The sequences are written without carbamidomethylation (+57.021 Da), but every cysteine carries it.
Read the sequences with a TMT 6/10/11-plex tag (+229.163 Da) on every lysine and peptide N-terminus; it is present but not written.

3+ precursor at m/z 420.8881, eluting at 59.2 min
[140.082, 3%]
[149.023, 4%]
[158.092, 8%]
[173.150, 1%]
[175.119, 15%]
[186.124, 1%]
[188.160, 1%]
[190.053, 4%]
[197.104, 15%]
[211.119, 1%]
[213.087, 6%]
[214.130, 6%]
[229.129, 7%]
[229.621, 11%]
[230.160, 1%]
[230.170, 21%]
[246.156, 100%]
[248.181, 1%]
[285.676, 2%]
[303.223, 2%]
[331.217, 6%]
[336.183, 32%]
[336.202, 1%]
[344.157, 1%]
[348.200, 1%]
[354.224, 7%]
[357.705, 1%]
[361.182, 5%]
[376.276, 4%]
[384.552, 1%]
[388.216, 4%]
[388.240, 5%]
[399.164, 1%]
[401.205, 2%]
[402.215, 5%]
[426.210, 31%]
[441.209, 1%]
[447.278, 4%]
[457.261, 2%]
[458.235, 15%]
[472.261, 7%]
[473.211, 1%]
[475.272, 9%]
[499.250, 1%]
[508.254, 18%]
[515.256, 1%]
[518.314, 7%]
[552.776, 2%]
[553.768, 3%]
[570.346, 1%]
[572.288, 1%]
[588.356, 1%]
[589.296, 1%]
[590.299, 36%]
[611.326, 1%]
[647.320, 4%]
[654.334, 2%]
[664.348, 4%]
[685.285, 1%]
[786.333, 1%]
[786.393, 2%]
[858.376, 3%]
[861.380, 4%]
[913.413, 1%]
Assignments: 175.119 is y(1)+ +R, 246.156 is y(2)+ +A, 361.182 is y(3)+ +D, 458.235 is y(4)+ +P, 229.621 is y(4)++, 336.183 is y(6)++ +GR, 786.393 is y(7)+ +D, 331.217 is b(1)+ +T, 388.240 is b(2)+ +G, 475.272 is b(3)+ +S, 590.299 is b(4)+ +D, 647.320 is b(5)+ +G, 402.215 is b(6)++ +R, 508.254 is b(8)++ +PD, 158.092 is y(1)-NH3+, 229.129 is y(2)-NH3+, 344.157 is y(3)-NH3+, 441.209 is y(4)-NH3+, 654.334 is y(6)-NH3+, 913.413 is y(9)-NH3+, 457.261 is b(3)-H2O+, 572.288 is b(4)-H2O+, 499.250 is b(8)-H2O++, 303.223 is a(1)+, 447.278 is a(3)+, 213.087 is internal PD, 214.130 is internal GR, 426.210 is internal DGRP, 230.170 is tag ion
Possible peptides:
  TGSDGRPDAR | very high
Calculated mass: 1259.6421 Da
Intensity explained: 79%
Bond coverage: 9 of 9
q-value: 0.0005
Measured neutral mass: 1259.642 Da
Peptide ends: one end was not made by the enzyme

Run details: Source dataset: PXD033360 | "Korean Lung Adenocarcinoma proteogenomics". The biological material was derived from Homo sapiens. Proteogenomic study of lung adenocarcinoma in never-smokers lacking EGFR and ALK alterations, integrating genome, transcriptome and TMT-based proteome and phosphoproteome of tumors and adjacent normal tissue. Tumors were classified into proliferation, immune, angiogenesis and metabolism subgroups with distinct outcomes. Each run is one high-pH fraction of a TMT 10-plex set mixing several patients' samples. Digest: trypsin. MS instrument: Q Exactive | fragmentation: HCD.